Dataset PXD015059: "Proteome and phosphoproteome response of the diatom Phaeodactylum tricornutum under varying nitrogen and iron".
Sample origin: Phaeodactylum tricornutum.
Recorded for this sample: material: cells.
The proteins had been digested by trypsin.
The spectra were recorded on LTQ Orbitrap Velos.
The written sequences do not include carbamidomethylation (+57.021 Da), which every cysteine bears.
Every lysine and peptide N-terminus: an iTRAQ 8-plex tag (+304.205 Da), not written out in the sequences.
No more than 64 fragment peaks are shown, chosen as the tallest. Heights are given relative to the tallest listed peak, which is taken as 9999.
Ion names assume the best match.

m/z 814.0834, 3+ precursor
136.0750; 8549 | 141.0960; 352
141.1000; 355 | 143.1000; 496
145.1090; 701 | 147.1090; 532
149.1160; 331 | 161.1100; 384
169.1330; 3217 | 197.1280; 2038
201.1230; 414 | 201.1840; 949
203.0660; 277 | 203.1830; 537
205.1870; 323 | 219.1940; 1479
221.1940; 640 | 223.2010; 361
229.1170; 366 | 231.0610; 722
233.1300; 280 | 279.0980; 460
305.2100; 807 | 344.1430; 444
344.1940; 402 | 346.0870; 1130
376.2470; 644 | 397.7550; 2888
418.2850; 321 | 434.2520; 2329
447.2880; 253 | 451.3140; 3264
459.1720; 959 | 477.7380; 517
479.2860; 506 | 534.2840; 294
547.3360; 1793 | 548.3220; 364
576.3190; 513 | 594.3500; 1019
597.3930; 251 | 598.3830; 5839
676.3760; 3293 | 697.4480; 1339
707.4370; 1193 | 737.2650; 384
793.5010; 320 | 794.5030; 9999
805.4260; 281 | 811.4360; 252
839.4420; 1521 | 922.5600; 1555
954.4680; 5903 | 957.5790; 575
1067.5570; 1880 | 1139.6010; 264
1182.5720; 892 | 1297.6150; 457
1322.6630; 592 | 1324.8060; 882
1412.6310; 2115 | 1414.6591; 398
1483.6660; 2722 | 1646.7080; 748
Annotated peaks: 794.50 is y4; 136.08 is immonium Y; 954.47 is b5; 598.38 is y2; 676.38 is b3; 451.31 is y1; 169.13 is int PV-CO; 397.76 is y4 2+; 1483.67 is b10; 434.25 is b1; 1412.63 is b9; 197.13 is int PV; 1067.56 is b6; 547.34 is b2; 839.44 is b4; 697.45 is y3; 346.09 is int DDN(+0.98); 459.17 is int DIDD; 1182.57 is b7; 305.21 is whole tag; 1646.71 is b11; 231.06 is int DD; 479.29 is y5 2+; 279.10 is int YD; 1297.62 is b8; 344.14 is int DID; 201.12 is int DI-CO; 344.19 is int PVF; 229.12 is int DI; 203.07 is int DD-CO
Putative peptide: ELEYDIDDN(+0.98)AYPVFK (0.98)
Modified residues: deamidation on N9
Formula: C98[13C]14H166N22[15N]2O36
Error: -1.0 ppm
Share of listed intensity explained: 78%
Bond coverage: 14 of 14
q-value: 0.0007
Source protein: AAA+ ATPase domain-containing protein (PHATRDRAFT_42728, B7FPB9)
Protein positions: 413-427
Order taken from the database: none